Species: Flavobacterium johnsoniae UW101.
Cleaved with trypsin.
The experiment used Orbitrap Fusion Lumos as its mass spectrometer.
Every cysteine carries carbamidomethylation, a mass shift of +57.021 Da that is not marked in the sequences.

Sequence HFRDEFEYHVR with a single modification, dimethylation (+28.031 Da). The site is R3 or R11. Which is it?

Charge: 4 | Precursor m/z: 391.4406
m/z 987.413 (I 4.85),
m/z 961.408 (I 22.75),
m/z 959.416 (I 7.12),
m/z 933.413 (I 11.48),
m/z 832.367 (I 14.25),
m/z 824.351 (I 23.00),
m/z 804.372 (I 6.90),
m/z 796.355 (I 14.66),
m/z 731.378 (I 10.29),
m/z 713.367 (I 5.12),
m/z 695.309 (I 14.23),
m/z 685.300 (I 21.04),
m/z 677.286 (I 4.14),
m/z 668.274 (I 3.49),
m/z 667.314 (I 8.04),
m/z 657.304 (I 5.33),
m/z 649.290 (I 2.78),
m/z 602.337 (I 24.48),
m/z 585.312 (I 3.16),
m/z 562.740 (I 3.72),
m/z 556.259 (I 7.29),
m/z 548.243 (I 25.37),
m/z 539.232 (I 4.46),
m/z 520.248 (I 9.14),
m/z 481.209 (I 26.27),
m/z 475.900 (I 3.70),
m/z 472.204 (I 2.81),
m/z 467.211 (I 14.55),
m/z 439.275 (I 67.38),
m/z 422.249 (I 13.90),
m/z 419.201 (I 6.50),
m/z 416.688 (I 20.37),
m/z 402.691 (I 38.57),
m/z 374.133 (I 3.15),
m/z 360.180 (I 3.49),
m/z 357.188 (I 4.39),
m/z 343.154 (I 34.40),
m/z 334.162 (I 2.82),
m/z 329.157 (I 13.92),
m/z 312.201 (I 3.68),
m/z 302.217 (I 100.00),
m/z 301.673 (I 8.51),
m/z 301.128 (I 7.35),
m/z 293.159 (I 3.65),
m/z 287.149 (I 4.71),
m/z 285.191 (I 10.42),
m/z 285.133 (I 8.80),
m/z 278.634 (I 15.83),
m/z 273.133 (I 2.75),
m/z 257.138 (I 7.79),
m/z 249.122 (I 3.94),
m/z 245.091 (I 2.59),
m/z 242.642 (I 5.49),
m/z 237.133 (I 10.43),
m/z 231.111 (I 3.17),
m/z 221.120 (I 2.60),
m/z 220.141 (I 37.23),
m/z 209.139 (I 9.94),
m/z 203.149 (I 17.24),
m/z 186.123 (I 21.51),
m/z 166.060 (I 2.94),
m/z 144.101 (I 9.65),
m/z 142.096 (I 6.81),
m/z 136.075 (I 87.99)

R11 carries the modification: HFRDEFEYHVR[+28.0313]. The assignment to R11 agrees with y3 2+ at 220.141, y2 at 302.217 and y3 at 439.275, while the assignment to R3 does not.

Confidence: 0.90
Peaks accounted for: {"203.149": "y1", "302.217": "y2", "439.275": "y3", "220.141": "y3 2+", "602.337": "y4", "301.673": "y4 2+", "731.378": "y5", "475.900": "y10 3+", "285.133": "b2", "221.120": "b3 2+", "556.259": "b4", "278.634": "b4 2+", "685.300": "b5", "343.154": "b5 2+", "832.367": "b6", "416.688": "b6 2+", "961.408": "b7", "481.209": "b7 2+", "562.740": "b8 2+", "186.123": "y1-NH3", "285.191": "y2-NH3", "422.249": "y3-NH3", "585.312": "y4-NH3", "293.159": "y4-NH3 2+", "713.367": "y5-H2O", "357.188": "y5-H2O 2+", "539.232": "b4-NH3", "668.274": "b5-NH3", "472.204": "b7-H2O 2+", "257.138": "a2", "657.304": "a5", "804.372": "a6", "933.413": "a7", "209.139": "int(HV-CO)", "237.133": "int(HV)", "273.133": "int(YH-CO)", "301.128": "int(YH)", "419.201": "int(FRD)", "548.243": "int(FRDE)", "136.075": "imm. Y"}